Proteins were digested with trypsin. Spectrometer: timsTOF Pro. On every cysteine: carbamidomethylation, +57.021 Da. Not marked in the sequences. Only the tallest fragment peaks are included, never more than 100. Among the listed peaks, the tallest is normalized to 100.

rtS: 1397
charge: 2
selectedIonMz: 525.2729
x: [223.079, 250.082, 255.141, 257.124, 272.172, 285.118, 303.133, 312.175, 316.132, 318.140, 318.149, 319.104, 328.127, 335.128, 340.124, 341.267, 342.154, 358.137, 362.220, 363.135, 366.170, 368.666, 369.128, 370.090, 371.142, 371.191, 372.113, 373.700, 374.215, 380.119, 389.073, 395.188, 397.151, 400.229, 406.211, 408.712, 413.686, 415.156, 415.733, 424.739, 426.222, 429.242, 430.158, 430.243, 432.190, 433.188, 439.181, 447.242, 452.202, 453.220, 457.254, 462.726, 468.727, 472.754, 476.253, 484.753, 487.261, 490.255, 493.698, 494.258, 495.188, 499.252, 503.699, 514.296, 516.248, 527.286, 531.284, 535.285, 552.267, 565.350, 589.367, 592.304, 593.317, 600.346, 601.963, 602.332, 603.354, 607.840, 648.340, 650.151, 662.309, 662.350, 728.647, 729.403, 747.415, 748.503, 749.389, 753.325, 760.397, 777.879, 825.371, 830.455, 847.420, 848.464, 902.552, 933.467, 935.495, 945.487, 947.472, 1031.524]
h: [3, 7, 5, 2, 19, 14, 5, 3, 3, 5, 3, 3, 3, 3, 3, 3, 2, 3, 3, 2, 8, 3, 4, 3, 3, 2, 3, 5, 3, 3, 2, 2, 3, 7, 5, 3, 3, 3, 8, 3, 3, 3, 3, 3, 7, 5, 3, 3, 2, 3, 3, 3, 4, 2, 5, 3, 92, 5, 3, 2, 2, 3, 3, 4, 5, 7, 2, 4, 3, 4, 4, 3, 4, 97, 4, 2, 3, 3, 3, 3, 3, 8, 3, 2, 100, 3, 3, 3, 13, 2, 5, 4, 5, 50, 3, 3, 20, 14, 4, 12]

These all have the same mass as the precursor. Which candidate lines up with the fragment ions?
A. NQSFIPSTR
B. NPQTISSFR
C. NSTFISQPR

C; NSTFISQPR.

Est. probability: 99%
Fragment annotation:
747.42  y6
600.35  y5
487.26  y4
848.46  y7
935.50  y8
272.17  y2
285.12  b3-H2O
415.73  y7-H2O++
432.19  b4-H2O
400.23  y3
255.14  y2-NH3
476.25  internal FISQ
303.13  b3
830.46  y7-H2O
374.22  y6++
424.74  y7++
729.40  y6-H2O